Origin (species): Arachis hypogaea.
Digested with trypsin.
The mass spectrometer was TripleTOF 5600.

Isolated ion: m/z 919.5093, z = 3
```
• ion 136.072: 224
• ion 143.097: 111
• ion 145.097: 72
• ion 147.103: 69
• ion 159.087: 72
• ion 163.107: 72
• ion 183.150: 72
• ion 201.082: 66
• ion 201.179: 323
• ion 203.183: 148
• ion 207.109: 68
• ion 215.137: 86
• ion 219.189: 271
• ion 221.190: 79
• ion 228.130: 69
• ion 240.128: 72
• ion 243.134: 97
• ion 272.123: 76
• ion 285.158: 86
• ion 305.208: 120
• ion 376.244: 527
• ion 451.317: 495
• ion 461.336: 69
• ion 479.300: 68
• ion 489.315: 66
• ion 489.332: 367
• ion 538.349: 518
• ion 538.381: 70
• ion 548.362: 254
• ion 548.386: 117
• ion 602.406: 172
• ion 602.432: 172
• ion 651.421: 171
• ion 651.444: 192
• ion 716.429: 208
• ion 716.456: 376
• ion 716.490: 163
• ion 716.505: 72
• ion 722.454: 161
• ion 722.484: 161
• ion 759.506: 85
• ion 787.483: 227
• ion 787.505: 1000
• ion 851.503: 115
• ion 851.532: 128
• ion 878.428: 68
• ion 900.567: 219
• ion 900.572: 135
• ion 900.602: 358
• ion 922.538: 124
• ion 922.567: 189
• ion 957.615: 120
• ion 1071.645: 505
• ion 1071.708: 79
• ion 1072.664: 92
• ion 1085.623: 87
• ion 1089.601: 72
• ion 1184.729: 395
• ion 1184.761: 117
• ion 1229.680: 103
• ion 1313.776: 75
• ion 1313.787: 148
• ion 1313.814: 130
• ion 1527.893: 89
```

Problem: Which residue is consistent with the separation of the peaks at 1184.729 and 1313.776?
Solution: That is a gap of 129.047, so it matches glutamate (E) (residue mass 129.043).

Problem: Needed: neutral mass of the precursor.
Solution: Take the m/z, subtract 1.00728, multiply what remains by 3, and you get 2755.506 Da.

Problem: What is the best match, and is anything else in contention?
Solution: [iTRAQ8plex]-ALLNAIGNLELTGSYAEALSK[iTRAQ8plex]
Probability: 99%

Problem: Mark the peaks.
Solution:
- y1, 451.317
- y2, 538.349
- y3, 651.444
- y4, 722.484
- y5, 851.503
- y6, 922.538
- y7, 1085.623
- y9, 1229.680
- b1, 376.244
- b2, 489.332
- b3, 602.406
- b4, 716.456
- b5, 787.505
- b6, 900.572
- b7, 957.615
- b8, 1071.645
- b9, 1184.729
- b10, 1313.776
- b12, 1527.893
- a2, 461.336
- a5, 759.506
- internal LT, 215.137
- internal LE, 243.134
- internal AEA, 272.123

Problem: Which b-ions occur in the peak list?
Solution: b1, b2, b3, b4, b5, b6, b7, b8, b9, b10 and b12.

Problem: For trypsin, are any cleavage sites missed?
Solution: Count: 0.

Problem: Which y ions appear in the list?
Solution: y1, y2, y3, y4, y5, y6, y7 and y9.